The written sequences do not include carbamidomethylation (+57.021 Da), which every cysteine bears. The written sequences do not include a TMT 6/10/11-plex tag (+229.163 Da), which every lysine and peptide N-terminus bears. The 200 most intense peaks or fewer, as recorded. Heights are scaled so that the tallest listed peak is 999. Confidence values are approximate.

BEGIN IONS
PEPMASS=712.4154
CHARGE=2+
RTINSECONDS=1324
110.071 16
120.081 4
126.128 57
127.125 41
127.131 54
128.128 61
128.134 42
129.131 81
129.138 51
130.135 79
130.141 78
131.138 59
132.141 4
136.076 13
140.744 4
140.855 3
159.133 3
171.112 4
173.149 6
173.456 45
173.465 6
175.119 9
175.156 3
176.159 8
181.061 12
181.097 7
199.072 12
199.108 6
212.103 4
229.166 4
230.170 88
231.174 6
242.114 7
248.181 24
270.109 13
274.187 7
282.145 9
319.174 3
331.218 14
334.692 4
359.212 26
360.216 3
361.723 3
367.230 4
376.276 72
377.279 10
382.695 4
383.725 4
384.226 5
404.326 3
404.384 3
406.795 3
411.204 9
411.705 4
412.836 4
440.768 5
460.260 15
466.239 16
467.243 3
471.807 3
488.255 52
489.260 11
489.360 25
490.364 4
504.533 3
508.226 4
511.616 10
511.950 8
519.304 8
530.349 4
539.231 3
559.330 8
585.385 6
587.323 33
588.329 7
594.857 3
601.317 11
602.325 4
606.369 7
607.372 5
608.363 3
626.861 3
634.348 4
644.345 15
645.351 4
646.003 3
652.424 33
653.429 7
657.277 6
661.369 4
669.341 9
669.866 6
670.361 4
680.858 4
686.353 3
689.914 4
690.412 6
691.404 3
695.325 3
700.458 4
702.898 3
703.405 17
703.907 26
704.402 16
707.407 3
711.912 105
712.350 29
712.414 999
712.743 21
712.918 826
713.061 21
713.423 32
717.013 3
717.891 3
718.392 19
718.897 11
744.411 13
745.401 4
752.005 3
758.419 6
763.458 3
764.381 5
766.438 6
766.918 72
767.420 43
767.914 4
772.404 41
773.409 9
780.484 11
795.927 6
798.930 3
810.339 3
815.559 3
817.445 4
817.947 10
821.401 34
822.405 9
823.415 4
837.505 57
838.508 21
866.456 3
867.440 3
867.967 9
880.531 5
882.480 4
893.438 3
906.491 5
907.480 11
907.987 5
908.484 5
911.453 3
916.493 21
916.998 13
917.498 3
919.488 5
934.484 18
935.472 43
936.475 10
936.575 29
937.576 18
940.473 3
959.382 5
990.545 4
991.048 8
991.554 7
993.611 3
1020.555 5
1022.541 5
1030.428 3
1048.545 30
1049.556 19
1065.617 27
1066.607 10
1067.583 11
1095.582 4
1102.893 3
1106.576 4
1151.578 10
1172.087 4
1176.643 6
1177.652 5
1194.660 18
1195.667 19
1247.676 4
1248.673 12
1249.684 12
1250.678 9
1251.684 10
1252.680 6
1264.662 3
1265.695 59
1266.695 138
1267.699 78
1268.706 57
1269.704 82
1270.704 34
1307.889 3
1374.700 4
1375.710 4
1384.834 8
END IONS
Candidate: EEVGQYLK (99%)
Modifications: only the fixed ones
Molecular formula: C59[13C]8H108N12[15N]2O19
Theoretical neutral mass: 1422.8124 Da
Precursor mass error: +2.7 ppm
Protein match: Putative peptidyl-tRNA hydrolase PTRHD1 (PTRHD1, Q6GMV3)
Taxon: Homo sapiens
Order not shown by the fragments: none
Ion assignments:
- 126.13: tag reporter
- 127.13: tag reporter
- 127.13: tag reporter
- 128.13: tag reporter
- 128.13: tag reporter
- 129.13: tag reporter
- 129.14: tag reporter
- 130.14: tag reporter
- 130.14: tag reporter
- 131.14: tag reporter
- 132.14: tag reporter iso1
- 136.08: Imm-Y
- 230.17: whole tag
- 231.17: whole tag iso1
- 331.22: a1
- 359.21: b1
- 360.22: b1 iso1
- 376.28: y1
- 377.28: y1 iso1
- 460.26: a2
- 488.26: b2
- 489.26: b2 iso1
- 489.36: y2
- 490.36: y2 iso1
- 559.33: a3
- 587.32: b3
- 588.33: b3 iso1
- 644.35: b4
- 645.35: b4 iso1
- 652.42: y3
- 653.43: y3 iso1
- 703.41: prec-H2O++
- 703.91: prec-NH3++
- 712.41: prec++
- 712.92: prec++ iso1
- 713.42: prec++ iso2
- 744.41: a5
- 763.46: y4-NH3
- 772.40: b5
- 773.41: b5 iso1
- 780.48: y4
- 837.51: y5
- 838.51: y5 iso1
- 935.47: b6
- 936.48: b6 iso1
- 936.58: y6
- 937.58: y6 iso1
- 1020.56: a7
- 1048.55: b7
- 1049.56: b7 iso1
- 1065.62: y7

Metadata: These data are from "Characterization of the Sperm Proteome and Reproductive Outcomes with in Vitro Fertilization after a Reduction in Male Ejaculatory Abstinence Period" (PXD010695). The sample derives from Homo sapiens. Recorded for this sample: material: sperm from semen; clinical group: normal. Proteins were digested with trypsin. For these measurements the instrument was Orbitrap Fusion and fragmentation was done by HCD.